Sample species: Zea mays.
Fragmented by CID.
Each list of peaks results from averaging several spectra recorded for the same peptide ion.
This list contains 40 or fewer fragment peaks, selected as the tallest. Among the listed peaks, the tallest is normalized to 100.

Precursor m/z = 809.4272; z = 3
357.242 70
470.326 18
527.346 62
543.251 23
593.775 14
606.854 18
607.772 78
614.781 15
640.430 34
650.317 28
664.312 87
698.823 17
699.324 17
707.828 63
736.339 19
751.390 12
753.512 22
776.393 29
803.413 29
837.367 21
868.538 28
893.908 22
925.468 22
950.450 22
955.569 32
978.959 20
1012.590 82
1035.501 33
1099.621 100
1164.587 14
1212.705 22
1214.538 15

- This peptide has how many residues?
  Peptide length = 22 residues.

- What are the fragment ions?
  357.242 is y3, 470.326 is y4, 527.346 is y5, 543.251 is b9++, 606.854 is y12++, 607.772 is b10++, 640.430 is y6, 664.312 is b11++, 698.823 is b12-H2O++, 699.324 is b12-H2O++ isotope, 707.828 is b12++, 736.339 is b13++, 751.390 is y14++, 753.512 is y7, 776.393 is y21+++, 803.413 is precursor-H2O+++, 837.367 is b15++, 868.538 is y8, 893.908 is b16++, 925.468 is b8, 950.450 is b17++, 955.569 is y9, 978.959 is b18++, 1012.590 is y10, 1035.501 is b19++, 1099.621 is y11, 1212.705 is y12, 1214.538 is b10

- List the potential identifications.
  VPEKPTC[Carbamidomethyl]LC[Carbamidomethyl]ELSGSDLIGLPLK
Assignment confidence: 99%